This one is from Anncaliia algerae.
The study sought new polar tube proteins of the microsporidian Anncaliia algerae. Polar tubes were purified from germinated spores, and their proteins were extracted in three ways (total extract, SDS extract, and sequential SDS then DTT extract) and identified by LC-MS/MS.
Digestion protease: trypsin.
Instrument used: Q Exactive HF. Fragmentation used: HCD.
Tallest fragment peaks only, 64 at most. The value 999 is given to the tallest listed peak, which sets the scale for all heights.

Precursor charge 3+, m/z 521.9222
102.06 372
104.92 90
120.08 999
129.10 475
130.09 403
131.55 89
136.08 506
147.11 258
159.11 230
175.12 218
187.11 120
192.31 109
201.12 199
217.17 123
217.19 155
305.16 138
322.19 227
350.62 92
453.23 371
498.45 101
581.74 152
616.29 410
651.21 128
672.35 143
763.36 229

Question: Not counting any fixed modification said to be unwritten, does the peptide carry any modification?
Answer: No, none to report.

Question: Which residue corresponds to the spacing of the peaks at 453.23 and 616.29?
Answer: A gap of 163.06 fits tyrosine (Y), residue mass 163.06.

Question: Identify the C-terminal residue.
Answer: It is arginine (R).

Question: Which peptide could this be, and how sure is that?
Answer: SVKEDLEFYMFR
Estimated probability: 99%
Other candidates: -

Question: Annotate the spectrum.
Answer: 175.12 (y1), 322.19 (y2), 453.23 (y3), 616.29 (y4), 763.36 (y5), 187.11 (b2), 672.35 (b6), 305.16 (y2-NH3), 159.11 (a2), 102.06 (E immonium), 120.08 (F immonium), 136.08 (Y immonium)

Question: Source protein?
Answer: Small ribosomal subunit protein uS2 (H312_01630, A0A059F1D3), residues 193 to 204.

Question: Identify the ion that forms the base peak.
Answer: Identity of m/z 120.08: F immonium - the immonium ion of phenylalanine.

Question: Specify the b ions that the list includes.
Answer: b2 and b6.